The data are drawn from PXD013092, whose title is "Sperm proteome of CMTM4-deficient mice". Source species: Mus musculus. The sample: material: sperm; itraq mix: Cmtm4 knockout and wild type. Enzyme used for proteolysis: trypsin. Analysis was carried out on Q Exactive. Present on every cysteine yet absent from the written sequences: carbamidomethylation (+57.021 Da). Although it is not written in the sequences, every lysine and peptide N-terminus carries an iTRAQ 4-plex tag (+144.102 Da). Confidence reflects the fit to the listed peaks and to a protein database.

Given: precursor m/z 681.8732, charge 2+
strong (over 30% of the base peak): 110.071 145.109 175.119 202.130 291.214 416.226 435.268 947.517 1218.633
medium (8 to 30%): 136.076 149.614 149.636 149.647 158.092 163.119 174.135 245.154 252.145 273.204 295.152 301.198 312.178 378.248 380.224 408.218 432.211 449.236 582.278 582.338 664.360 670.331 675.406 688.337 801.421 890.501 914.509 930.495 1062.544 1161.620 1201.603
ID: GVN[+0.9840]GSQLLHHR (0.99)
Formula: C55[13C]3H95N20[15N]O17
Calculated mass: 1361.7286 Da
Precursor error: +2.4 ppm
Intensity explained: 65%
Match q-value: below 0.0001
Protein: Sperm-associated antigen 11B (Spag11b, Q3UW43)
Residues: 47-57
Taxon: Mus musculus
Measured neutral mass: 1361.732 Da
Matched peaks:
110.071 → immonium H
145.109 → tag ion
158.092 → y1-NH3
174.135 → a1
175.119 → y1
202.130 → b1
273.204 → a2
295.152 → y2-NH3
301.198 → b2
312.178 → y2
416.226 → b3
432.211 → y3-NH3
449.236 → y3
670.331 → b6-H2O
675.406 → y5
688.337 → b6
801.421 → b7
890.501 → y7
914.509 → b8
930.495 → y8-NH3
947.517 → y8
1062.544 → y9
1161.620 → y10